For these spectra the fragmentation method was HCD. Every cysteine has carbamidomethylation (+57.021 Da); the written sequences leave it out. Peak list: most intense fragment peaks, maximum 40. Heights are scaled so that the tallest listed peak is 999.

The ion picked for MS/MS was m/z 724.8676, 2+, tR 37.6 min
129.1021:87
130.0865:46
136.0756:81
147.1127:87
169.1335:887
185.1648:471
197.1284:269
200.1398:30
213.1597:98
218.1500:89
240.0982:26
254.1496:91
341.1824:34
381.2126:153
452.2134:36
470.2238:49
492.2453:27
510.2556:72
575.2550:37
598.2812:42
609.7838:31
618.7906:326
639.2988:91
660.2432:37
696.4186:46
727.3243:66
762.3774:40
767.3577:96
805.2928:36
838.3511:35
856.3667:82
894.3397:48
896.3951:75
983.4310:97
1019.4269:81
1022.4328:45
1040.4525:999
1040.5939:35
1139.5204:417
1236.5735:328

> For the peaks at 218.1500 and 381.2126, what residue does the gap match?
The distance between the peaks is 163.0626, which fits the residue mass of tyrosine (Y), 163.0633.

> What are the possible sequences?
VIPVGSEQEEYAK (almost certain, 99%)

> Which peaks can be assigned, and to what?
147.1127: y1
218.1500: y2
381.2126: y3
510.2556: y4
639.2988: y5
767.3577: y6
896.3951: y7
983.4310: y8
1040.4525: y9
1139.5204: y10
1236.5735: y11
618.7906: y11++
213.1597: b2
129.1021: y1-H2O
130.0865: y1-NH3
200.1398: y2-H2O
492.2453: y4-H2O
1022.4328: y9-H2O
609.7838: y11-H2O++
185.1648: a2
169.1335: int. PV-CO
197.1284: int. PV
254.1496: int. PVG
341.1824: int. PVGS
470.2238: int. PVGSE
598.2812: int. PVGSEQ
136.0756: immonium Y

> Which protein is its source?
Threonine--tRNA ligase, mitochondrial (TARS2, Q9BW92), residues 618 to 630.

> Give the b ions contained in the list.
b2.

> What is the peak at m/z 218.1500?
m/z 218.1500 is labelled y2, which refers to the last 2 residues (AK), charge 1+.

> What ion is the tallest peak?
The identity of the m/z 1040.4525 peak is y9: the last 9 residues (GSEQEEYAK), charge 1+.